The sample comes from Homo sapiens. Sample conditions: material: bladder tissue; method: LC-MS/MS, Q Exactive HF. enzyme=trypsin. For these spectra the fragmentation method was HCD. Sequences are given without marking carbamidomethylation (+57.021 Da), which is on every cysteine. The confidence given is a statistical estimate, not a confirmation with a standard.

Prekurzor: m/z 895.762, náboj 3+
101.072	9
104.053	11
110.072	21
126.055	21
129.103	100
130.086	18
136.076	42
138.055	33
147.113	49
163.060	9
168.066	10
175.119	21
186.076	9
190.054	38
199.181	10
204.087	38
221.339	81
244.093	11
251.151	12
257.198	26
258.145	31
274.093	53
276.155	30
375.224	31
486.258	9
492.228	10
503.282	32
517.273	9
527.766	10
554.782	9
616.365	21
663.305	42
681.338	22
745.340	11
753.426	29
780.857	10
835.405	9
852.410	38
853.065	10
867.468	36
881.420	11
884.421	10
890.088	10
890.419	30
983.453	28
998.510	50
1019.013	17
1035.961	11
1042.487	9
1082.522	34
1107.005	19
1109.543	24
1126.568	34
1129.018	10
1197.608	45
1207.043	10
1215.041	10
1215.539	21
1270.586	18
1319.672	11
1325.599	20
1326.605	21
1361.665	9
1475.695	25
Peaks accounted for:
147.11 → y1
276.16 → y2
375.22 → y3
503.28 → y4
616.37 → y5
753.43 → y6
867.47 → y7
998.51 → y8
1126.57 → y9
1197.61 → y10
1475.70 → y12
1042.49 → y17 2+
1107.01 → y18 2+
1215.04 → y20 2+
853.07 → y21 3+
257.20 → b2
129.10 → b2 2+
852.41 → b7
983.45 → b8
492.23 → b8 2+
1082.52 → b9
1325.60 → b11
663.31 → b11 2+
130.09 → y1-NH3
258.15 → y2-H2O
486.26 → y4-NH3
1109.54 → y9-NH3
554.78 → y9-H2O 2+
1270.59 → y21-NH3 2+
890.09 → prec-NH3 3+
244.09 → internal QD
251.15 → internal HI
101.07 → immonium Q
104.05 → immonium M
110.07 → immonium H
136.08 → immonium Y
890.42 → prec-NH3 3+ isotope
1215.54 → y20 2+ isotope
1326.61 → b11 isotope
Peptide: KKSEESYMVQDYAQMNHIQVEK
Estimated probability: 99%
Calculated monoisotopic mass: 2684.2574 Da
Bond coverage: 19 of 21
From protein: Rho guanine nucleotide exchange factor 16 (ARHGEF16, Q5VV41)
Position in protein: 540-561
Species: Homo sapiens
Neutral mass: 2684.264 Da
Order taken from the database: S3-E4, S6-Y7